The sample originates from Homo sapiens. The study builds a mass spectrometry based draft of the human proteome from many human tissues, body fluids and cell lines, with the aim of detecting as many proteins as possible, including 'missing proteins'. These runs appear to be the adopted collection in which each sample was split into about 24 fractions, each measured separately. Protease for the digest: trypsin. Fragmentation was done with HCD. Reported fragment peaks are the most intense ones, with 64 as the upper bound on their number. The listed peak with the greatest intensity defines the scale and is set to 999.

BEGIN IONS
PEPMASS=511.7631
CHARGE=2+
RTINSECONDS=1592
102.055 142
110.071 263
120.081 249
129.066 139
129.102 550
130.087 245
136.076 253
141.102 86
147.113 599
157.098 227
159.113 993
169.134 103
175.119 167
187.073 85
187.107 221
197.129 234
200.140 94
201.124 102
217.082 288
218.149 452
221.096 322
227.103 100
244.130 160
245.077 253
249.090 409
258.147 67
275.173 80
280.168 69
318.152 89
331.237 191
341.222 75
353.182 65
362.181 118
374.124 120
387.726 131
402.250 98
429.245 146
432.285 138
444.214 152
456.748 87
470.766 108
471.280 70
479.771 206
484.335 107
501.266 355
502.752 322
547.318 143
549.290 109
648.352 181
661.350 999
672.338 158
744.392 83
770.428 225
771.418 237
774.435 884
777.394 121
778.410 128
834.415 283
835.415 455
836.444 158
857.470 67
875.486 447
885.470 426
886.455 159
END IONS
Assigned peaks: 129.10 -> y1-18 | 130.09 -> y1-17 | 147.11 -> y1 | 200.14 -> y2-18 | 201.12 -> y2-17 | 218.15 -> y2 | 221.10 -> a2 | 249.09 -> b2 | 331.24 -> y3 | 362.18 -> b3 | 387.73 -> y7(2+) | 429.25 -> y8-18(2+) | 432.29 -> y4 | 502.75 -> prec-18(2+) | 547.32 -> y5 | 661.35 -> y6 | 774.44 -> y7 | 857.47 -> y8-18 | 875.49 -> y8
Assignment: M[Oxidation]TLNDTLAK, probability 99%
Modified residues: oxidation on M1
Formula: C42H75N11O16S
Calculated mass: 1021.5114 Da
Error: +0.2 ppm
Matched intensity: 43%
Bonds covered: 8 of 8
Protein match: Uveal autoantigen with coiled-coil domains and ankyrin repeats (UACA, Q9BZF9)
Residues: 870-878
Species: Homo sapiens